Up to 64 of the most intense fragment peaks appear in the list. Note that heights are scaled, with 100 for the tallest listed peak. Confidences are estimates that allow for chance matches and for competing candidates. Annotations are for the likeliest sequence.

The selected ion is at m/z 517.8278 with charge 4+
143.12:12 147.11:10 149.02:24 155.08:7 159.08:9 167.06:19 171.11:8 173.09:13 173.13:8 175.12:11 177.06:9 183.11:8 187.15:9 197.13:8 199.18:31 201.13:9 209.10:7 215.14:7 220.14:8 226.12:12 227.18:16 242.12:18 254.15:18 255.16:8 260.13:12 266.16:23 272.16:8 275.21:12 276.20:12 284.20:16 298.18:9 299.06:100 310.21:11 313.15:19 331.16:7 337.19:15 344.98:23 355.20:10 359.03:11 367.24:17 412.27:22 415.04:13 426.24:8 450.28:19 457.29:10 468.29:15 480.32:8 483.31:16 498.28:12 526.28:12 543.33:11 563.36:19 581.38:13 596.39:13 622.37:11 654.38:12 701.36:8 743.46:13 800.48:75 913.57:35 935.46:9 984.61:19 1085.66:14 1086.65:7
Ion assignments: 147.11 y1, 275.21 y2, 412.27 y3, 483.31 y4, 596.39 y5, 743.46 y6, 800.48 y7, 913.57 y8, 457.29 y8(2+), 984.61 y9, 1085.66 y10, 543.33 y10(2+), 622.37 y12(2+), 227.18 b2, 284.20 b3, 480.32 b5-H2O, 581.38 b6-H2O, 199.18 a2, 242.12 internal-SAT-H2O, 254.15 internal-GLT-H2O, 260.13 internal-SAT, 272.16 internal-GLT, 331.16 internal-SATA
ID: LLGLTTILSATALGFLAHKK [confident, 99%]
Modified residues: none
Elemental formula: C97H166N24O25
Matched intensity: 41%
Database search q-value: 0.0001
Organism: Rattus norvegicus
Precursor neutral mass: 2067.282 Da
Residues whose order the peaks leave open: L4-L8, S9-A10

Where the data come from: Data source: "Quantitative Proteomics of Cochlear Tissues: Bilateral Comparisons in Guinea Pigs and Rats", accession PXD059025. The study covers Rattus norvegicus and Cavia porcellus. Sample conditions: run type: fraction series; material: cochlea (whole tissue); health: healthy; extract: SDS-PAGE in-gel trypsin digest; fraction: gel slice 4. Protein cleavage by trypsin. Peptides were fragmented with HCD and the spectra were recorded on Q Exactive.